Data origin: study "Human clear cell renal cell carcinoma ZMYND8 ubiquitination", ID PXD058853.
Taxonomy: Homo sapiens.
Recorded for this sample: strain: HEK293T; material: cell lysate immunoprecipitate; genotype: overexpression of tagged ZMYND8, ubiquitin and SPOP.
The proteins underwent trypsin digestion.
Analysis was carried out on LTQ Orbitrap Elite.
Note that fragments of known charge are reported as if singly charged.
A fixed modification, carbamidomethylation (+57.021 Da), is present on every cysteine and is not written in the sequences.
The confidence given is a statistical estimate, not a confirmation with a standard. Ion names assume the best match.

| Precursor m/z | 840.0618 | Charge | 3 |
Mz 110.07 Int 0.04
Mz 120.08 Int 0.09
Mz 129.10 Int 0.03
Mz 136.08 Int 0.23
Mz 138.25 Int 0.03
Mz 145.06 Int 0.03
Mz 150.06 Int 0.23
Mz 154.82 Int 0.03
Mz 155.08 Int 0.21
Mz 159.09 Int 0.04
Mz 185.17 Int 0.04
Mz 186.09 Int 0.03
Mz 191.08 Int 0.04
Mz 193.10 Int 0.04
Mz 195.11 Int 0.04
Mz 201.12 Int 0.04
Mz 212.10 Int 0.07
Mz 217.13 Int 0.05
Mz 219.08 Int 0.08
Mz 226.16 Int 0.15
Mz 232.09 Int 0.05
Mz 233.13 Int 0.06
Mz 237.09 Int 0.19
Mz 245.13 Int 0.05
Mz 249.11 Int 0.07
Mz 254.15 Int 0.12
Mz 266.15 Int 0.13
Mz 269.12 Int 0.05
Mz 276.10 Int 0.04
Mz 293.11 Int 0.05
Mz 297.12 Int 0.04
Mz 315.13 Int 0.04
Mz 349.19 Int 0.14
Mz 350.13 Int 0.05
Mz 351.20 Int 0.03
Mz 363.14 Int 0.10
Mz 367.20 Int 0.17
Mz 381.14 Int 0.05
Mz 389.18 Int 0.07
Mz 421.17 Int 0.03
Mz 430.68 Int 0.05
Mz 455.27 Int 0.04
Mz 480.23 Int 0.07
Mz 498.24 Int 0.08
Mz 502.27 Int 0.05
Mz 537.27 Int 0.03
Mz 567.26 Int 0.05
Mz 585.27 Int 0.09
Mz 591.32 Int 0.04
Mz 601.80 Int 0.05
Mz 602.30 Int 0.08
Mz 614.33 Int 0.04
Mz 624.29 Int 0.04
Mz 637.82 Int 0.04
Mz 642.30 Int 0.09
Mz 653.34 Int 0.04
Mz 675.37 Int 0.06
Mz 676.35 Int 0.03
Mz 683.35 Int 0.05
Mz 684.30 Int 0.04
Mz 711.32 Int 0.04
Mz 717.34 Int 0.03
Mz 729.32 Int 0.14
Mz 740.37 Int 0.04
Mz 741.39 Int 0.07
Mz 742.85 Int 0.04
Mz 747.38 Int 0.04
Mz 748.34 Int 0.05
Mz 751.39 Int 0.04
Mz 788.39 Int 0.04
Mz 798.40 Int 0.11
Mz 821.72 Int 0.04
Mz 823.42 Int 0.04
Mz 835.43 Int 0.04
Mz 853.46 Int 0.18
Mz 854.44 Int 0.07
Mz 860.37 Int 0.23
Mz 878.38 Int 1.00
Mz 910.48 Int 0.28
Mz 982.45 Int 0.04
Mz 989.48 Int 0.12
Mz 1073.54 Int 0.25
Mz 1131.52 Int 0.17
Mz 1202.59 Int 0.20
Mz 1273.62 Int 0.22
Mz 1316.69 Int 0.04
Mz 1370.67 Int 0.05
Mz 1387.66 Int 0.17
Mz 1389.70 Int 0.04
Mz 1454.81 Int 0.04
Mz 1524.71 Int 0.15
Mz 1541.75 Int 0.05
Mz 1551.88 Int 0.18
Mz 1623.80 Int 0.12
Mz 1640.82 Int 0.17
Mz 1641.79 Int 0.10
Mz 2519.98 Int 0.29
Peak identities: y1+ +M = 150.06 | y2+ +S = 237.09 | y4+ +SG = 381.14 | y9+ = 878.38 | y12+ +PGV = 1131.52 | b2+ +FP = 245.13 | b4+ +PL = 455.27 | b8+ = 683.35 | b9+ +G = 740.37 | b10+ +I = 853.46 | b11+ +G = 910.48 | b12+ +Y = 1073.54 | b13+ +E = 1202.59 | b14+ +A = 1273.62 | b15+ +N = 1387.66 | b17+ +PG = 1541.75 | b18+ +V = 1640.82 | y2-H2O+ = 219.08 | y3-H2O+ = 276.10 | y4-H2O+ = 363.14 | y9-H2O+ = 860.37 | b17-NH3+ = 1524.71 | b18-NH3+ = 1623.80 | a2+ = 217.13 | SG internal = 145.06 | PG internal = 155.08 | AN internal = 186.09 | PP internal = 195.11 | NP internal = 212.10 | SGS internal = 232.09 | PGV internal = 254.15 | PPA internal = 266.15 | NPG internal = 269.12 | YE internal = 293.11 | EAN internal = 315.13 | GYE internal = 350.13 | PGVP internal = 351.20 | PPAT internal = 367.20 | GYEA internal = 421.17 | PPATM internal = 498.24 | PPATMS internal = 585.27 | Imm-F = 120.08 | Imm-Y = 136.08
Proposed peptide: FPPLGGGGGIGYEANPGVPPATMSGSM, 0.99
Modifications: none
Calculated mass: 2517.1668 Da
Error: -1.3 ppm
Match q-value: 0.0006
Protein match: Splicing factor, proline- and glutamine-rich (SFPQ, P23246)
Taxon: Homo sapiens
Precursor neutral mass: 2517.164 Da
Cleavage: one end was not made by the enzyme
Stretches of unproven order: F1-P2, P3-L4, P16-G17, P19-M23, S24-G25